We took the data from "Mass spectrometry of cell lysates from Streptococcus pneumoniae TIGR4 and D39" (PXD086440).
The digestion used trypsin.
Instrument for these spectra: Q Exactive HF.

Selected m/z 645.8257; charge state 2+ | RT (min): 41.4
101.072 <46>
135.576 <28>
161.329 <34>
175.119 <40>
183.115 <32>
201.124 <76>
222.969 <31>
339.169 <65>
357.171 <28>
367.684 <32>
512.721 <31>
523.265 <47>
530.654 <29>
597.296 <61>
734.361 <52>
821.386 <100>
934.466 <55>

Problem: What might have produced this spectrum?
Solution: EVQLSHGTYTR [99%]

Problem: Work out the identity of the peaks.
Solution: 101.07 immonium Q | 175.12 y1 | 201.12 a2 | 339.17 b3-H2O | 357.17 b3 | 367.68 y6^2 | 523.27 y9-NH3^2 | 597.30 y5 | 734.36 y6 | 821.39 y7 | 934.47 y8

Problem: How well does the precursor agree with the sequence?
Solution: The error is +0.3 ppm relative to the theoretical m/z of 645.8255.

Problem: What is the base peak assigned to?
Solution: m/z 821.386 represents y7, namely the last 7 residues (SHGTYTR), charge 1+.